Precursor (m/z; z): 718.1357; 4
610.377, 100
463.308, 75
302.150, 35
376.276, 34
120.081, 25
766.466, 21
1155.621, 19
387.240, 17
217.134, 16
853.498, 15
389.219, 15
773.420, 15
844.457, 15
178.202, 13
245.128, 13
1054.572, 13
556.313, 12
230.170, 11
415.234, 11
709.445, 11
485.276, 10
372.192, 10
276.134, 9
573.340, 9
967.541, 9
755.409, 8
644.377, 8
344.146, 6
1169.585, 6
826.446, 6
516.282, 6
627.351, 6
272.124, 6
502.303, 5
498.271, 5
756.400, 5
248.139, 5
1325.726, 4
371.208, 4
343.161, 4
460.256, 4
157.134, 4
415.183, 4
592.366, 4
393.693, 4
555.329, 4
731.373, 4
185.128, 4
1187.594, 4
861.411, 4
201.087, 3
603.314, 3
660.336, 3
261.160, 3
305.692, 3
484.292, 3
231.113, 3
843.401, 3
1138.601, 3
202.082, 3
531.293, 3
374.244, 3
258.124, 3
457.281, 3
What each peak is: 120.08: Imm-F, 157.13: int LA-CO, 185.13: int LA, 201.09: int AE, 202.08: int SN, 217.13: int PF-CO, 230.17: cleaved tag, 245.13: int PF, 248.14: a2, 258.12: b2-H2O, 261.16: int FL, 272.12: int AAE, 276.13: b2, 302.15: int PFG, 305.69: y3++, 343.16: int AAEA, 344.15: int IDD, 371.21: b3-H2O, 372.19: b3-NH3, 374.24: int FLL, 376.28: y1, 389.22: b3, 415.18: int AIDD, 415.23: int IPFG, 463.31: y2, 484.29: b4-H2O, 485.28: b4-NH3, 502.30: b4, 516.28: int PFGIT, 555.33: b5-H2O, 556.31: b5-NH3, 573.34: b5, 592.37: y3-H2O, 603.31: int PFGITS, 610.38: y3, 627.35: b6-NH3, 644.38: b6, 709.45: y4, 755.41: b7-H2O, 756.40: b7-NH3, 766.47: y5, 773.42: b7, 826.45: b8-H2O, 844.46: b8, 853.50: y6, 967.54: y7, 1054.57: y8, 1138.60: y9-NH3, 1155.62: y9, 1169.59: b11-H2O, 1187.59: b11, 1325.73: y11
Peptide: QFLLAAEAIDDIPFGITSNSGVFSK[+229.1629]
Confidence: 99%
PTMs: a TMT 6/10/11-plex tag on K25; Formula: C129[13C]4H206N29[15N]O40; Calculated monoisotopic mass: 2868.5112 Da; Mass error: +0.9 ppm; Bonds covered: 18 of 24; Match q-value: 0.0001; Species: Mus musculus

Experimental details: The specimen is from Mus musculus. Sample details: run type: fraction series; material: liver; genotype: Hlcs floxed; time: 24 h fasted; tmt mix: eGFP-injected control and iCre-injected Hlcs liver knockout; fraction: 6. Digest: trypsin. Tandem mass spectra were obtained on Orbitrap Fusion Lumos by means of HCD fragmentation.